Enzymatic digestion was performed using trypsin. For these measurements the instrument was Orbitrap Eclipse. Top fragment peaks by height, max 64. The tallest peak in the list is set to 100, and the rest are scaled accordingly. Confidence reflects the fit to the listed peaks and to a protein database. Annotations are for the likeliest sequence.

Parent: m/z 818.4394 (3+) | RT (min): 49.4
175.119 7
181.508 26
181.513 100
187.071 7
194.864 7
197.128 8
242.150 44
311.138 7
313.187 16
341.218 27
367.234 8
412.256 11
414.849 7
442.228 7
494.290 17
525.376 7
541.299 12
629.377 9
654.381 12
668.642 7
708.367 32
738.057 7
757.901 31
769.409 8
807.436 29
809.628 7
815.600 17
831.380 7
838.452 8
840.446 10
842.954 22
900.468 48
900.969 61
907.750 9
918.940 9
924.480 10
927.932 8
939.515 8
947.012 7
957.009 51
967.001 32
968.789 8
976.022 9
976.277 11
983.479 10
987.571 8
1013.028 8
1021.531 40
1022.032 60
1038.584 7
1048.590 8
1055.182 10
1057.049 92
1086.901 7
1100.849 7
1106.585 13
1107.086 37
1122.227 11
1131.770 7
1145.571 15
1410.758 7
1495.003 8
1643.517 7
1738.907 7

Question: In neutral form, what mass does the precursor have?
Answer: The expression (m/z − 1.00728) × 3 evaluates to 2452.296 Da.

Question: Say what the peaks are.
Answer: y1 175.119 | int. DA 187.071 | int. VP 197.128 | b3 242.150 | b4 341.218 | int. AVVP 367.234 | b5 412.256 | y8++ 494.290 | b6 541.299 | b7 654.381 | y12++ 708.367 | y20+++ 738.057 | y13++ 757.901 | b8 769.409 | y14++ 807.436 | b9 840.446 | y15++ 842.954 | y16++ 900.468 | y16++ isotope 900.969 | b10 939.515 | y17++ 957.009 | y8 987.571 | y18++ 1021.531 | y18++ isotope 1022.032 | b11 1038.584 | y19++ 1057.049 | y20++ 1106.585

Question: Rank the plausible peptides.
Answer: AAVVAELDAVVPESDPFREALVR, 0.99